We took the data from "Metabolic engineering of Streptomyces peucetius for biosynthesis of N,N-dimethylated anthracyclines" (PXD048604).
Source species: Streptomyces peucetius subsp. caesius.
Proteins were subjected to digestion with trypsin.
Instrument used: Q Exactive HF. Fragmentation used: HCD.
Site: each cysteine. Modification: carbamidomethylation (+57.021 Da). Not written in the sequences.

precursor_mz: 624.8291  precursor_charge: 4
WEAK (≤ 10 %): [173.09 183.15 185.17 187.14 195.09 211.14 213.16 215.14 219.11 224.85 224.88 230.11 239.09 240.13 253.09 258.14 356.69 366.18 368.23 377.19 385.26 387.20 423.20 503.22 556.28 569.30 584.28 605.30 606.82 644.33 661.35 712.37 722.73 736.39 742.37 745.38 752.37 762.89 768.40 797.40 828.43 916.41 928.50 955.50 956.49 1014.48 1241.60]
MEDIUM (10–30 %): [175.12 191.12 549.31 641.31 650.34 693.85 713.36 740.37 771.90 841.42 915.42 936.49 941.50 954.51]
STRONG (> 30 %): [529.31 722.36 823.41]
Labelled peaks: 722.36 (y14++); 529.31 (y5); 823.41 (b8-H2O); 175.12 (y1); 771.90 (y15++); 713.36 (y14-H2O++); 841.42 (b8); 693.85 (y13++); 549.31 (y10++); 954.51 (b9); 941.50 (y9); 740.37 (b7); 936.49 (b9-H2O); 191.12 (a2); 650.34 (y12++); 641.31 (b6); 385.26 (y3); 745.38 (y7); 368.23 (y3-NH3); 584.28 (b5); 928.50 (y18++); 644.33 (y6); 185.17 (int. LV-CO); 187.14 (int. TL-CO); 219.11 (b2); 215.14 (int. TL); 183.15 (int. PL-CO); 211.14 (int. PL); 258.14 (int. GVT); 606.82 (y11++); 762.89 (y15-H2O++); 195.09 (int. HG); 253.09 (int. DH); 240.13 (int. GVT-H2O); 213.16 (int. LV); 366.18 (int. LDH); 828.43 (y16++); 423.20 (int. LDHG)
Best match: AFLDHGVTLVGSSDRPVTDGSPLR (0.99)
PTMs: none
Chemical formula: C108H174N32O36
Matched intensity: 78%
Bonds covered: 17 of 23
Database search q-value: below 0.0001